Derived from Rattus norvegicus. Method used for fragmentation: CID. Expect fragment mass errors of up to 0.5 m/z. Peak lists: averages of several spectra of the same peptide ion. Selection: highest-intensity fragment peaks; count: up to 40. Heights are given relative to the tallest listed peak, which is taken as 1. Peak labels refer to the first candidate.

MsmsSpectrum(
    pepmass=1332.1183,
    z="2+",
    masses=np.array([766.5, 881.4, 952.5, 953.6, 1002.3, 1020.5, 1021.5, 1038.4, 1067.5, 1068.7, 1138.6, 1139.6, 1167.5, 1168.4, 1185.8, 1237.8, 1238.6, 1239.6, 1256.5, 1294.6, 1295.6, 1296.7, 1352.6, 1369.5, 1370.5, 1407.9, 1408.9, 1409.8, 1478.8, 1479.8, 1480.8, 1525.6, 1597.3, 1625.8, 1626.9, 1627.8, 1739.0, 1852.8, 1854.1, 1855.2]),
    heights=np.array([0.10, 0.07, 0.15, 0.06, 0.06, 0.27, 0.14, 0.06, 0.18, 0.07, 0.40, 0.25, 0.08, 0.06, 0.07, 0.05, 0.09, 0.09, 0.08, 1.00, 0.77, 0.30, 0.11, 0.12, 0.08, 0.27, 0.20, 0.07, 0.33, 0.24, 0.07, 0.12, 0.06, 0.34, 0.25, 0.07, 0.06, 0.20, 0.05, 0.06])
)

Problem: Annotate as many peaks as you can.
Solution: y6 at 766.5, y7 at 881.4, y8 at 952.5, y8 iso1 at 953.6, b9-H2O at 1020.5, b9 at 1038.4, y9 at 1067.5, y9 iso1 at 1068.7, y10 at 1138.6, y10 iso1 at 1139.6, b10-H2O at 1167.5, y11 at 1237.8, b11-H2O at 1238.6, b11 at 1256.5, y12 at 1294.6, y12 iso1 at 1295.6, b12-NH3 at 1352.6, b12 at 1369.5, b12 iso1 at 1370.5, y13 at 1407.9, y13 iso1 at 1408.9, y14 at 1478.8, y14 iso1 at 1479.8, b14 at 1525.6, y15 at 1625.8, y15 iso1 at 1626.9, y16 at 1739.0, y17 at 1852.8

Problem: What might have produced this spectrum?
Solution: EM(ox)QADGYNIFAIGVADADYSELVR
Estimated confidence: 99%

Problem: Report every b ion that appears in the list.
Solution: b9, b11, b12 and b14.

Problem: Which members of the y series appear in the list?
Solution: y6, y7, y8, y9, y10, y11, y12, y13, y14, y15, y16 and y17.

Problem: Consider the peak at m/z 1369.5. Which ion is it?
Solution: Peak at m/z 1369.5, assigned b12: the first 12 residues (EMQADGYNIFAI), charge 1+.

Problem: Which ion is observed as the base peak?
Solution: mz=1294.6; ion=y12; description=the last 12 residues (GVADADYSELVR), charge 1+